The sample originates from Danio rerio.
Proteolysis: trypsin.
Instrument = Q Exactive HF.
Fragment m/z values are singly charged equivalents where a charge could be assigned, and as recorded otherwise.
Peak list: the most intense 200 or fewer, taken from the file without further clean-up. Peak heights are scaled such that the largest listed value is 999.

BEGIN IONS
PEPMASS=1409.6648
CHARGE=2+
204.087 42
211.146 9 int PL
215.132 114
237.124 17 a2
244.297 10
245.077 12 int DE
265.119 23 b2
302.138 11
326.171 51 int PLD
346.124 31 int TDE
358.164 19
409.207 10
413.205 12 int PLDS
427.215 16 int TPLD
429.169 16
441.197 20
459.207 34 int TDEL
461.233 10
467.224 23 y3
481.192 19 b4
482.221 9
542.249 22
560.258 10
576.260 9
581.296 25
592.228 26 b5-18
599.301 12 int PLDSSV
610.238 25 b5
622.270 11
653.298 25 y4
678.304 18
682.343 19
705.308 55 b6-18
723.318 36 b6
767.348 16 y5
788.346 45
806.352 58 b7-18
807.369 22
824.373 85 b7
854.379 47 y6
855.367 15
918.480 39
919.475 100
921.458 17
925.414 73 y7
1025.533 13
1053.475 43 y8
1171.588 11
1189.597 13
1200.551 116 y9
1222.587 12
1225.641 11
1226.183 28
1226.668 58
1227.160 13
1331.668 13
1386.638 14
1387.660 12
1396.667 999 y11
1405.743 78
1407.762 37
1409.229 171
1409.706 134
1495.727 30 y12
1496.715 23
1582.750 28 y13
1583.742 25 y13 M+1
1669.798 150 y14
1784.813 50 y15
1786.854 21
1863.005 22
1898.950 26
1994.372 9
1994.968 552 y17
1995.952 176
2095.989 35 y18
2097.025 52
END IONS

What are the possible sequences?
TYTDELTPLDSSVPVFQASNWYER (99%)

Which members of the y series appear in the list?
y3, y4, y5, y6, y7, y8, y9, y11, y12, y13, y14, y15, y17 and y18.